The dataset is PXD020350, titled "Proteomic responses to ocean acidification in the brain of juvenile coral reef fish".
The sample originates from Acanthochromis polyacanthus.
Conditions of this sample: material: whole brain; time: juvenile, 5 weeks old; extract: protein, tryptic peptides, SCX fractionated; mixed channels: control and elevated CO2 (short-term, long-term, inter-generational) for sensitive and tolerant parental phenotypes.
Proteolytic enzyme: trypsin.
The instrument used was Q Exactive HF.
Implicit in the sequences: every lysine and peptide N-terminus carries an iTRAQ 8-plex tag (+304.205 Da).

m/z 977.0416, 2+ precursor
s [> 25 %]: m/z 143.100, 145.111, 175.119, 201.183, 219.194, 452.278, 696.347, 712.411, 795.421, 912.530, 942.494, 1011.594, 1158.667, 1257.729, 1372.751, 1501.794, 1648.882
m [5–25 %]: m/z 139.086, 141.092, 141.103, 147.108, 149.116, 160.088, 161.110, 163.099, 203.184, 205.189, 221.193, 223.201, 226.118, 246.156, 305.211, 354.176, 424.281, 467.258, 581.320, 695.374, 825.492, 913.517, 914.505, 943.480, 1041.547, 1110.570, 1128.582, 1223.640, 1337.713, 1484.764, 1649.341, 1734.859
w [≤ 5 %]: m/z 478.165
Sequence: FEDVFVSIPQQIAR
P(correct): 99%
PTMs: only the fixed ones
Monoisotopic mass: 1952.0674 Da
Precursor error: +0.6 ppm
Bond coverage: 10 of 13
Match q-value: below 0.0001
Protein: NADH dehydrogenase [ubiquinone] 1 alpha subcomplex subunit 9, mitochondrial (A0A3Q1EFK6)
Protein positions: 144-157
Organism: Acanthochromis polyacanthus
Precursor neutral mass: 1952.069 Da
Order not shown by the fragments: P9-I12
Peak identities:
- 175.119: y1
- 226.118: int. PQ
- 246.156: y2
- 305.211: tag ion
- 354.176: int. PQQ
- 424.281: a1
- 452.278: b1
- 467.258: int. IPQQ
- 581.320: b2
- 695.374: y6-NH3
- 696.347: b3
- 712.411: y6
- 795.421: b4
- 825.492: y7
- 912.530: y8
- 942.494: b5
- 1011.594: y9
- 1041.547: b6
- 1110.570: b7-H2O
- 1128.582: b7
- 1158.667: y10
- 1223.640: b8-H2O
- 1257.729: y11
- 1372.751: y12
- 1484.764: y13-NH3
- 1501.794: y13